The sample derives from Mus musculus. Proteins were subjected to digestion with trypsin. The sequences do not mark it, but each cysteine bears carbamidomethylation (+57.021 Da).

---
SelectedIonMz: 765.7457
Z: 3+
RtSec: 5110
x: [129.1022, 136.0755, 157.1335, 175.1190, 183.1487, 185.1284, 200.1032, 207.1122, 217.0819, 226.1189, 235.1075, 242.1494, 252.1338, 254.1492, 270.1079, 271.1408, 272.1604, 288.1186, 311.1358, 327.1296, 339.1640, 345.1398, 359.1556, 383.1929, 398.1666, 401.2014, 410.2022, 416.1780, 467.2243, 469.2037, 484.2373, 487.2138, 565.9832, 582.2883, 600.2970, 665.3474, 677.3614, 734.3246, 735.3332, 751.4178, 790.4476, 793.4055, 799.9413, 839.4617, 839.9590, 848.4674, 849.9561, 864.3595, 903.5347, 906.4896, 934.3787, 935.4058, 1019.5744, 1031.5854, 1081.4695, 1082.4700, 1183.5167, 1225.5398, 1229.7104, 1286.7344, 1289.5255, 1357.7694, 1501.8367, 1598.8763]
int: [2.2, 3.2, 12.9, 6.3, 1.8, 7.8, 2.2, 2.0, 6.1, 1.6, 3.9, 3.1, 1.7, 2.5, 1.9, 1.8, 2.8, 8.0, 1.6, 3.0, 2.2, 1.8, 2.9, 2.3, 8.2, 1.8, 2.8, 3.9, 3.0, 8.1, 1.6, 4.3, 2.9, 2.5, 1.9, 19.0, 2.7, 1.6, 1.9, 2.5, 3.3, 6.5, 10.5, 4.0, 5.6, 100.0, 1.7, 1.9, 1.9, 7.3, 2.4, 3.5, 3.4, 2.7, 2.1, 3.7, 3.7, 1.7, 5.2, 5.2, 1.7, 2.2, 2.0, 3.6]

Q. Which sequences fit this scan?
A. AISEAGAPPGSAGPLLLQPQQHR [0.99]

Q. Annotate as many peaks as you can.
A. 848.4674 is y16++; 665.3474 is y5; 157.1335 is a2; 799.9413 is y15++; 288.1186 is internal SEA; 185.1284 is b2; 906.4896 is y7; 793.4055 is y6; 175.1190 is y1; 217.0819 is internal SE; 839.9590 is y16-NH3++; 1286.7344 is y11; 1229.7104 is y10; 839.4617 is y16-H2O++; 1598.8763 is y15; 1019.5744 is y8; 242.1494 is internal LQ; 467.2243 is internal PPGSAG; 272.1604 is b3; 410.2022 is internal PPGSA; 751.4178 is y14++; 582.2883 is b7-H2O; 254.1492 is b3-H2O; 383.1929 is b4-H2O; 1357.7694 is y12; 200.1032 is internal AGA; 339.1640 is internal PPGS; 600.2970 is b7; 270.1079 is internal SEA-H2O; 345.1398 is internal SEAG; 401.2014 is b4; 252.1338 is internal PPG; 226.1189 is internal QP

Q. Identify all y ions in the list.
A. y1, y5, y6, y7, y8, y10, y11, y12, y14, y15 and y16.

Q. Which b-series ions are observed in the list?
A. b2, b3, b4 and b7.